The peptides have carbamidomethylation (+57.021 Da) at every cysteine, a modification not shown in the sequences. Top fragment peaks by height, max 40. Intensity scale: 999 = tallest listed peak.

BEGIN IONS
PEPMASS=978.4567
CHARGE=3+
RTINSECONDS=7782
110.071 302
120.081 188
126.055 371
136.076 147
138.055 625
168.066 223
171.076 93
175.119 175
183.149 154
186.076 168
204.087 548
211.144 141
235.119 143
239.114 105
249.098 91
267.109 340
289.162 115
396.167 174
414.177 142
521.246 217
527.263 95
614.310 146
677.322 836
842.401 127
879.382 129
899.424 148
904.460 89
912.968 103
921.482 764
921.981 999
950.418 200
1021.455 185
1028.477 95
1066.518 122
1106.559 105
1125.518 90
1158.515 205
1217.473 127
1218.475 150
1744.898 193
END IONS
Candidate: HEFLTSVLDALSTDM(+15.99)VHAASDPSSSSGR (90%)
Calculated monoisotopic mass: 2932.3509 Da; Precursor error: -0.9 ppm; Intensity explained: 34%; Source protein: SPARC-related modular calcium-binding protein 2 (SMOC2, Q9H3U7); Protein positions: 310-337; Protein's organism: Homo sapiens; Order taken from the database: H1-E2, T5-V16, S20-D21, P22-G27
Ion assignments:
m/z 175.119: y1
m/z 677.322: y7
m/z 879.382: y9
m/z 950.418: y10
m/z 1021.455: y11
m/z 1158.515: y12
m/z 267.109: b2
m/z 414.177: b3
m/z 527.263: b4
m/z 249.098: b2-H2O
m/z 396.167: b3-H2O
m/z 239.114: a2
m/z 110.071: imm H
m/z 120.081: imm F

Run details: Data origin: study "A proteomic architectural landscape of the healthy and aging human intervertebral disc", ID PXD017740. This sample is of Homo sapiens origin. Recorded for this sample: material: intervertebral disc; extract: 4M guanidine hydrochloride extract, tryptic peptides; fraction: high pH reversed-phase fraction 2. enzyme=trypsin. Instrument: Orbitrap Fusion Lumos (fragmentation by HCD).